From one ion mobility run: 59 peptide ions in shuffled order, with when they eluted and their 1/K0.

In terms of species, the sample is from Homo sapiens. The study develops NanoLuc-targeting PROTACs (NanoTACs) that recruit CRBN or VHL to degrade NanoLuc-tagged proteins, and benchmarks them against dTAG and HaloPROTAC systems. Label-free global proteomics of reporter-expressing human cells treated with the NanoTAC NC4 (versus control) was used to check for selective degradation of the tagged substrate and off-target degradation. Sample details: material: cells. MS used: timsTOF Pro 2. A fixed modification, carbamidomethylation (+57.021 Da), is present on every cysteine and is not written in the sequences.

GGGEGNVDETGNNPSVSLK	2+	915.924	50.2	1.036
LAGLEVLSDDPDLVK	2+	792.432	94.9	1.022
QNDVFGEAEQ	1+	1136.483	57.3	1.481
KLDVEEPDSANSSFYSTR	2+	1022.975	63.3	1.110
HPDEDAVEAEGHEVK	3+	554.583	37.6	0.838
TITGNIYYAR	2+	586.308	55.7	0.897
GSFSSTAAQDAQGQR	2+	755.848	40.1	0.961
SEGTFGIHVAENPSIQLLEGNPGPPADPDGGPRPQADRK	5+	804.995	87.9	0.940
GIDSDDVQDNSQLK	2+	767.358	48.7	0.977
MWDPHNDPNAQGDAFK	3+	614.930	58.3	0.829
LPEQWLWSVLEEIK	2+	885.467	117.6	1.084
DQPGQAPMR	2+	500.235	39.1	0.824
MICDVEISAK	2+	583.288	57.3	0.886
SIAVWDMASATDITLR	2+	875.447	101.7	1.059
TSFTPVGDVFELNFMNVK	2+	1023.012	110.1	1.145
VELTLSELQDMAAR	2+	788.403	94.8	1.030
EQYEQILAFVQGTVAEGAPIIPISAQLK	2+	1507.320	116.5	1.432
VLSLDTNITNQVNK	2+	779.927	73.4	1.012
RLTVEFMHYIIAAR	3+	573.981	91.4	0.848
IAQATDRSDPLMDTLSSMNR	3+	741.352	84.4	0.870
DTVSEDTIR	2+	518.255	41.0	0.816
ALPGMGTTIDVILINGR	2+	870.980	102.7	1.077
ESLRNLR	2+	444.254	17.1	0.780
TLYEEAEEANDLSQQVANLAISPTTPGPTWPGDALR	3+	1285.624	111.9	1.114
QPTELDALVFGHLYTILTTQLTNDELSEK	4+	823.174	117.7	1.030
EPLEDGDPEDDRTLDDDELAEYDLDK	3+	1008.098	89.3	1.008
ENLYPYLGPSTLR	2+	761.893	86.1	1.013
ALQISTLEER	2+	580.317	62.7	0.885
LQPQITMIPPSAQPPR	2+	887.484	79.3	1.053
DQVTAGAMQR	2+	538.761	37.3	0.828
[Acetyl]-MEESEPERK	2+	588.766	35.4	0.854
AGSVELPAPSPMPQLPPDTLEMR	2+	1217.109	99.3	1.245
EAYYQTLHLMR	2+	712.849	69.2	0.994
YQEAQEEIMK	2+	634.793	45.7	0.913
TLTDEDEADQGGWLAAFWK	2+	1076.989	109.2	1.166
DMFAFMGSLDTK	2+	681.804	102.8	0.923
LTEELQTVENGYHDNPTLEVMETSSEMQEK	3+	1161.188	92.9	1.080
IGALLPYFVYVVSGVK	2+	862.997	114.9	1.102
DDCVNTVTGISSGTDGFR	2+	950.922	75.8	1.075
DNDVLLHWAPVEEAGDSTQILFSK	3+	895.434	107.2	0.985
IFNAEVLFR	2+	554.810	91.1	0.861
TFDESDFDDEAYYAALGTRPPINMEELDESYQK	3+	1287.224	105.8	1.087
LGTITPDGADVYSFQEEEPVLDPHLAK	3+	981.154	96.6	1.004
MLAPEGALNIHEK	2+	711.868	60.2	1.035
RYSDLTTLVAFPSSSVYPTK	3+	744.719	94.0	1.025
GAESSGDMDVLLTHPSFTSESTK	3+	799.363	82.4	1.005
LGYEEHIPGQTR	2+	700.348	48.3	0.953
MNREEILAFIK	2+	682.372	82.6	1.000
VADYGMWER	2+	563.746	62.1	0.838
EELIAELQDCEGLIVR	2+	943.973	101.0	1.111
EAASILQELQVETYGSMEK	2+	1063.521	103.0	1.179
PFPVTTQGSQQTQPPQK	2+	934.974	49.9	1.067
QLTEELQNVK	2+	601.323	54.3	0.900
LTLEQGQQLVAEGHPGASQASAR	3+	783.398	66.4	1.020
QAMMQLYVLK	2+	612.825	84.1	0.927
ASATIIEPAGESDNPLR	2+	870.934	70.6	1.023
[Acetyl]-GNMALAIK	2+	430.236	45.0	0.779
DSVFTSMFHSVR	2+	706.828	86.8	1.007
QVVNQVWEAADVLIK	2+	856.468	102.8	1.069